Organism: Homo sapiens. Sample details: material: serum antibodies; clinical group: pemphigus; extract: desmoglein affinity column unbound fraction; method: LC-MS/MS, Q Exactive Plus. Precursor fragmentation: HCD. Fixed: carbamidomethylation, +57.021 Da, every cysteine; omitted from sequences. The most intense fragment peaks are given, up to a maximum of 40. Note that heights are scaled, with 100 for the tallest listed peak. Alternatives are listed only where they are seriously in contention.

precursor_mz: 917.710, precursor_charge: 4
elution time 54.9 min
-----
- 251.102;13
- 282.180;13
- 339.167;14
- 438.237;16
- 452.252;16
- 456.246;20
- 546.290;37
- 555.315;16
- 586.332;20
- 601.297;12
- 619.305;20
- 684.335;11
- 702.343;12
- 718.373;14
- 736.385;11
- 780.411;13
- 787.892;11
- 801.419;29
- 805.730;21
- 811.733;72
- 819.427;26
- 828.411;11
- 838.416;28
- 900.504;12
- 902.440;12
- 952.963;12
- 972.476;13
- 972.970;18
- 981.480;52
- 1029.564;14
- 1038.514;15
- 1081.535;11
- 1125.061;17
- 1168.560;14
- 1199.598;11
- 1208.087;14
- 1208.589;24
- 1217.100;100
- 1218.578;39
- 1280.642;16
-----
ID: [Acetyl]-SGLYSLSSVVTVPSSSLGTQTYICNVNHKPSNTK (90%)
Elemental formula: C158H255N43O55S
Bond coverage: 10 of 33
Observed mass: 3666.811 Da
What each peak is: 251.102 [internal-YS], 546.290 [y5], 787.892 [y13 2+], 811.733 [y22 3+], 838.416 [y14 2+], 902.440 [y15 2+], 952.963 [y16 2+], 972.476 [y17-H2O 2+], 972.970 [y17-NH3 2+], 981.480 [y17 2+], 1081.535 [y19 2+], 1125.061 [y20 2+], 1168.560 [y21 2+], 1208.087 [y22-H2O 2+], 1208.589 [y22-NH3 2+], 1217.100 [y22 2+]